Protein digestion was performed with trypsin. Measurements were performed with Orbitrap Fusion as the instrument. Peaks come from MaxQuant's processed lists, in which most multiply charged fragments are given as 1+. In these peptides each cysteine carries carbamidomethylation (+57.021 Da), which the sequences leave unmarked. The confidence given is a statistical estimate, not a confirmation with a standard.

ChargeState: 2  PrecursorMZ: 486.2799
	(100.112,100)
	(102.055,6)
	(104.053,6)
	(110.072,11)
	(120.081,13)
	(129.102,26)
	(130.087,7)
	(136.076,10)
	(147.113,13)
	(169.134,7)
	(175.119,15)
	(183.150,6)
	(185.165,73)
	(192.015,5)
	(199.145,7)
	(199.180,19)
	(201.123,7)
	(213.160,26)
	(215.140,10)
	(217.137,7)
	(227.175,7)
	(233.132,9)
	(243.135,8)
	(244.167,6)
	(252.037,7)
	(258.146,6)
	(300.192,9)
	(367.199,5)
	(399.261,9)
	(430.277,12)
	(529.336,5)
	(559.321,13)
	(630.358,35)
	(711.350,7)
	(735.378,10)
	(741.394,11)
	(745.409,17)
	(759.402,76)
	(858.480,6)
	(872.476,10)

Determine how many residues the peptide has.
9 residues.

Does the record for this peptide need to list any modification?
No modification to report.

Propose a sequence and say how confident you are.
VLEAEAALR (prob. 0.99)

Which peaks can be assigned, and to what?
y7 759.402, a2 185.165, y6 630.358, b2 213.160, y1 175.119, y5 559.321, y4 430.277, y7-H2O 741.394, int. LE-CO 215.140, int. LE 243.135, immonium E 102.055